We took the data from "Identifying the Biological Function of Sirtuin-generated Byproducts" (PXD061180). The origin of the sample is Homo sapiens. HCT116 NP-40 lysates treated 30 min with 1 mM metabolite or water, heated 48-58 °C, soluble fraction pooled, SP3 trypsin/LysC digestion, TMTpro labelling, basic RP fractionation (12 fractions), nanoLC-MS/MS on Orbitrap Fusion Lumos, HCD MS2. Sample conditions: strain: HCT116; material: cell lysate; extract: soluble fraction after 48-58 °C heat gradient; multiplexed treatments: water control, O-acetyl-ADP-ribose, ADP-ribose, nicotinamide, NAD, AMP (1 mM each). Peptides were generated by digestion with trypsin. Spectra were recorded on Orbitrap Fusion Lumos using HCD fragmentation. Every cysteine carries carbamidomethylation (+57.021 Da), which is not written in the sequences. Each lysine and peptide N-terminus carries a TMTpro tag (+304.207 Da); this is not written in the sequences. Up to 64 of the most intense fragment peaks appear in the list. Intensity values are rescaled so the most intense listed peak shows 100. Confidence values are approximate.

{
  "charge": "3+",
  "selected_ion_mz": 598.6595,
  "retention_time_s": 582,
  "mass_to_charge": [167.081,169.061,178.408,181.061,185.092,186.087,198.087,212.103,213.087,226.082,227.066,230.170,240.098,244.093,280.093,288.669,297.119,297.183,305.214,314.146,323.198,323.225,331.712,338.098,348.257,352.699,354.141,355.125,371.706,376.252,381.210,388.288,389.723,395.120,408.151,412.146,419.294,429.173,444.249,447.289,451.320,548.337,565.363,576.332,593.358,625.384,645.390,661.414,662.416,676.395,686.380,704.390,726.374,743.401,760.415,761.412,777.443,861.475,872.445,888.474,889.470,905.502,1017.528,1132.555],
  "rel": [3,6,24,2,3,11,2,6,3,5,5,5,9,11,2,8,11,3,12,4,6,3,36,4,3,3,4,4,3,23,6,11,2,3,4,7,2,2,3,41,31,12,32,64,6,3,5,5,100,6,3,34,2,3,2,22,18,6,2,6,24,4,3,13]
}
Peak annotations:
- 451.320: y1 +K
- 565.363: y2 +N
- 662.416: y3 +P
- 331.712: y3²⁺
- 777.443: y4 +D
- 905.502: y5 +Q
- 376.252: b1 +A
- 447.289: b2 +A
- 576.332: b3 +E
- 704.390: b4 +Q
- 761.412: b5 +G
- 889.470: b6 +Q
- 1017.528: b7 +Q
- 1132.555: b8 +D
- 645.390: y3-NH3
- 323.198: y3-NH3²⁺
- 760.415: y4-NH3
- 888.474: y5-NH3
- 444.249: y5-H2O²⁺
- 686.380: b4-H2O
- 743.401: b5-H2O
- 872.445: b6-NH3
- 348.257: a1
- 419.294: a2
- 548.337: a3
- 676.395: a4
- 861.475: a6
- 185.092: internal DP-CO
- 186.087: internal QG
- 212.103: internal PN
- 213.087: internal DP
- 244.093: internal QD
- 314.146: internal QGQ
- 429.173: internal GQQD
- 305.214: intact tag
Best candidate: AAEQGQQDPNK (prob. 99%)
Modified residues: only the fixed ones
Intensity explained: 78%
Backbone bonds with an ion: 10 of 10
Protein: Amyloid beta precursor protein binding family B member 2 (APBB2, Q92870)
Location: 110-120
Observed mass: 1792.957 Da
Order taken from the database: none